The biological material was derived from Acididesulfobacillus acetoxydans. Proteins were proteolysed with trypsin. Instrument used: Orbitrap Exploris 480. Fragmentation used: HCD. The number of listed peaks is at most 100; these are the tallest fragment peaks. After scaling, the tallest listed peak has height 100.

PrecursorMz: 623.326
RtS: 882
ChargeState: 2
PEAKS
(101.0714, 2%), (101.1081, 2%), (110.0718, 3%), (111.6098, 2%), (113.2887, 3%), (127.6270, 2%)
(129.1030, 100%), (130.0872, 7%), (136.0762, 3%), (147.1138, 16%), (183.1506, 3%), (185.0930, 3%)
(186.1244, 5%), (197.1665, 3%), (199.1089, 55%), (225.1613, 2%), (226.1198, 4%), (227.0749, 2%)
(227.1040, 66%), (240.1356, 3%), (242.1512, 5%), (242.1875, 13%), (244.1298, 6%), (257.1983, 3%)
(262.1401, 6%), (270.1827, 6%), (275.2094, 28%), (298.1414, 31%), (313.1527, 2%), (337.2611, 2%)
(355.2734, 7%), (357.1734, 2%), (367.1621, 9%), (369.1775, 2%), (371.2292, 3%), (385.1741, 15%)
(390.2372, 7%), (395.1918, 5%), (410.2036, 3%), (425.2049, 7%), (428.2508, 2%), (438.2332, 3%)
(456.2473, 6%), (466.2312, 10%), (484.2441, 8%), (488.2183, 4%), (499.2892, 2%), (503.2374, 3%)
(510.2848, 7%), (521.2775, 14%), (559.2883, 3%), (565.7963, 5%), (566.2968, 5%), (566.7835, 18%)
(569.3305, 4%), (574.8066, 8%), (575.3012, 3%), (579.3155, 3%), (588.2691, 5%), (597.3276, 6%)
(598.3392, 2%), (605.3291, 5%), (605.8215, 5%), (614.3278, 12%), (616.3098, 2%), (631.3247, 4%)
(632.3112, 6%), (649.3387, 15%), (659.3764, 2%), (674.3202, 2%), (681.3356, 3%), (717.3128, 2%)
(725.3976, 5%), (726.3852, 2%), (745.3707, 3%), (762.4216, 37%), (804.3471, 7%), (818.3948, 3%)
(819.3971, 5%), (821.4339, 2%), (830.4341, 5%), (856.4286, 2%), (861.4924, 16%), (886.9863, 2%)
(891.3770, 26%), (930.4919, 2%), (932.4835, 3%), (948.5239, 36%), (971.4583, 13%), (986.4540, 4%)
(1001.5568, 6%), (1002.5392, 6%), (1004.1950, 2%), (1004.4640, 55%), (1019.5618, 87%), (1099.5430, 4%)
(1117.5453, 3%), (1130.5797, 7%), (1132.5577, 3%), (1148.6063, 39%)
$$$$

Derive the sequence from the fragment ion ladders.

The precursor ion (m/z 623.326, charge 2+) has a neutral mass of 1244.637 Da.

y series, read from the C-terminus, beginning at water plus a proton (19.018):
y1 147.1138: +128.0960 = K
y2 262.1401: +115.0263 = D
y3 425.2049: +163.0648 = Y
y4 588.2691: +163.0642 = Y
y5 717.3128: +129.0437 = E
y6 804.3471: +87.0343 = S
y7 891.3770: +87.0299 = S
y8 1004.4640: +113.0870 = L/I
y9 1132.5577: +128.0937 = K
From the last y ion to the intact peptide (MH+): 113.09 = L/I

The b ions, taken from the N-terminus, build up from a proton (1.007):
b2 242.1875: +241.1802 = a gap that fits K + L/I (order open)
b3 355.2734: +113.0859 = L/I
b? 1099.5430: +744.2696 = an open gap
Gap from the last b ion to MH+ - H2O: 128.09 = K

Spectrum assigned to LKLSSEYYDK (calc. 1244.629 Da). Caveat: nothing in these steps tells L from I.

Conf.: 99%
Labelled peaks: 101.1081 -> immonium K | 129.1030 -> y1-H2O+ | 130.0872 -> y1-NH3+ | 136.0762 -> immonium Y | 147.1138 -> y1+ | 225.1613 -> b2-NH3+ | 242.1875 -> b2+ | 244.1298 -> y2-H2O+ | 262.1401 -> y2+ | 337.2611 -> b3-H2O+ | 355.2734 -> b3+ | 425.2049 -> y3+ | 484.2441 -> b8-NH3++ | 566.7835 -> y9++ | 588.2691 -> y4+ | 717.3128 -> y5+ | 804.3471 -> y6+ | 891.3770 -> y7+ | 986.4540 -> y8-H2O+ | 1004.4640 -> y8+ | 1099.5430 -> b9+ | 1132.5577 -> y9+